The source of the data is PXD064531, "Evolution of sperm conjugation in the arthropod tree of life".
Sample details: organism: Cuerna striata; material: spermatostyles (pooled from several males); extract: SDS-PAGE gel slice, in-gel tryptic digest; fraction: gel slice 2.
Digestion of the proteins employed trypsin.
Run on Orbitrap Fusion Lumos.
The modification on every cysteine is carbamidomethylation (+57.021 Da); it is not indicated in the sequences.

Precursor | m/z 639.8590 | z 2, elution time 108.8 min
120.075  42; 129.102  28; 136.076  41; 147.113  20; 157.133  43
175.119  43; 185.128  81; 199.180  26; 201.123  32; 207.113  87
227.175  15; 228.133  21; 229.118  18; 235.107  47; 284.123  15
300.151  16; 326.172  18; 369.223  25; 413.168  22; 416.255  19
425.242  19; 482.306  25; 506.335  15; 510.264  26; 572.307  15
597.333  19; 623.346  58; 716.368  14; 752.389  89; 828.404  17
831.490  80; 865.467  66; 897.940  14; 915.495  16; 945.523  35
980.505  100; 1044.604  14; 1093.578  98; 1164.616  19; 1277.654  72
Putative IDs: {"SFVNPIDVFLK": "95%"}
Calculated mass: 1277.7020 Da
Matched intensity: 26%
Bond coverage: 5 of 10
Residues whose order the peaks leave open: S1-F2, P5-D7, V8-L10
Annotated peaks: [(207.113, "a2"), (831.490, "y7"), (235.107, "b2"), (945.523, "y8"), (129.102, "y1-18"), (147.113, "y1"), (416.255, "y7^2+"), (326.172, "PID internal"), (506.335, "y4"), (572.307, "PIDVF internal"), (1044.604, "y9")]
Probable second peptide in the scan: LALDLEIATYR (2+, m/z 639.36): y1 175.119, b2 185.128, y4 510.264, y5 623.346, y6 752.389, y8 980.505, y9 1093.578, y10 1164.616